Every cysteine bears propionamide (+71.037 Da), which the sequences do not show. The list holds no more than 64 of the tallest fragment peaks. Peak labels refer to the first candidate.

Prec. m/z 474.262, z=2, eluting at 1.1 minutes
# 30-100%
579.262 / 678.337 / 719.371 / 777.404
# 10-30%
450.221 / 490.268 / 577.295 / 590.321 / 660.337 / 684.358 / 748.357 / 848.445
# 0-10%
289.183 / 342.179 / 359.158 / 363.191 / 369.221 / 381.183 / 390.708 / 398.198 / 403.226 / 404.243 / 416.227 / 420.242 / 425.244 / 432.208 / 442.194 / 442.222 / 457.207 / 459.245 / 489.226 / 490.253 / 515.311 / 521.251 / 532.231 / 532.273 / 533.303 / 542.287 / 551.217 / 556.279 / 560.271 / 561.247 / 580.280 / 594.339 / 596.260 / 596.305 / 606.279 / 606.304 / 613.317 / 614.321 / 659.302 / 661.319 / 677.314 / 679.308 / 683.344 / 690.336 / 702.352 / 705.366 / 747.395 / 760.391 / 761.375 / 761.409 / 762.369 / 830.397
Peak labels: 289.183 [y3]; 403.226 [y4]; 490.268 [y5]; 560.271 [y6-NH3]; 577.295 [y6]; 660.337 [y7-H2O]; 661.319 [y7-NH3]; 678.337 [y7]; 760.391 [y8-NH3]; 777.404 [y8]; 848.445 [y9]
Candidate: VAVTSSNAAK
Confidence in the match: high, 99%
Modifications: none; Chemical formula: C39H70N12O15; Backbone bonds with an ion: 7 of 9; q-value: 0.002; Source protein: Dihydropyrimidinase-related protein 5 (DPYSL5, Q9BPU6); Location: 374-383; Taxon: Homo sapiens; Precursor neutral mass: 946.509 Da; Cleavage: one end was not made by the enzyme; Residues whose order the peaks leave open: A8-K10

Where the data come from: The analysed material came from Homo sapiens. The proteins had been digested by trypsin. Data acquired on timsTOF Pro.